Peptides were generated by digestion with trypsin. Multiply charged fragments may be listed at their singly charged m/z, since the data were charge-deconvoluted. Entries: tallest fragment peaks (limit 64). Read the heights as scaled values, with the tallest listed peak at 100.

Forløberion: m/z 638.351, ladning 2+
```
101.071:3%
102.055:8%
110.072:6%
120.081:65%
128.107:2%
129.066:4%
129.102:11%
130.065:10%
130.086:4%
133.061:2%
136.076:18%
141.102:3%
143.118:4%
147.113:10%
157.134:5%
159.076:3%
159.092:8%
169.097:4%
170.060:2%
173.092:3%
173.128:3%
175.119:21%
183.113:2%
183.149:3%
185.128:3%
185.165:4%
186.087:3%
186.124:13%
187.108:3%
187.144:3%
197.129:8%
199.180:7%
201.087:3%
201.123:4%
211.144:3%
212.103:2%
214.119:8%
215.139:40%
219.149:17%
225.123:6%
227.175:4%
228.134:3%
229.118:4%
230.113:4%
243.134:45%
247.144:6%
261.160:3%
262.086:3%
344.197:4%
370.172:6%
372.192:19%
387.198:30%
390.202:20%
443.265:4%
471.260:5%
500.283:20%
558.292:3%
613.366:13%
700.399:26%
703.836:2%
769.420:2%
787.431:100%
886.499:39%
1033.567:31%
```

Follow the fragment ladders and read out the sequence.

With m/z 638.351 and charge 2+, the precursor has a neutral mass of 1274.687 Da.

y ladder from the C-terminus, baseline water + proton = 19.018:
y1 175.119: +156.101 = R
y3 387.198: +212.079 = possibly D + P
y4 500.283: +113.085 = L/I
y5 613.366: +113.083 = L/I
y6 700.399: +87.033 = S
y7 787.431: +87.032 = S
y8 886.499: +99.068 = V
y9 1033.567: +147.068 = F
How far from the last y ion to MH+? 242.13 = possibly E + L/I, or K + N

Starting from a proton (1.007), the b series reads from the N-terminus:
b2 243.134: +242.127 = possibly E + L/I, or K + N
b3 390.202: +147.068 = F

These singly charged ions give only part of the sequence: {242.127}FVSSLL{212.079}R. Mass does not tell L from I, so L stands for either.

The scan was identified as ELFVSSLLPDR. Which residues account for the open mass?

The gap of 242.127 is EL, calculated 242.127.
The gap of 212.079 is PD, calculated 212.080.
The whole peptide comes to 1274.687 Da, against 1274.687 measured.

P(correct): 99%
Labelled peaks:
| m/z | ion |
|---|---|
| 787.431 | y7 |
| 120.081 | imm(F) |
| 243.134 | b2 |
| 215.139 | a2 |
| 886.499 | y8 |
| 1033.567 | y9 |
| 387.198 | y3 |
| 700.399 | y6 |
| 175.119 | y1 |
| 500.283 | y4 |
| 390.202 | b3 |
| 372.192 | b3-H2O |
| 219.149 | internal-FV-CO |
| 613.366 | y5 |
| 102.055 | a1 |
| 199.180 | internal-LL-CO |
| 247.144 | internal-FV |
| 370.172 | y3-NH3 |
| 225.123 | b2-H2O |
| 471.260 | b4-H2O |
| 201.123 | internal-SL |
| 227.175 | internal-LL |
| 169.097 | internal-VS-H2O |
| 187.108 | internal-VS |
| 261.160 | internal-LF |
| 558.292 | b5-H2O |
| 173.128 | internal-SL-CO |
| 211.144 | internal-LP |
| 183.149 | internal-LP-CO |
| 769.420 | y7-H2O |
| 183.113 | internal-SL-H2O |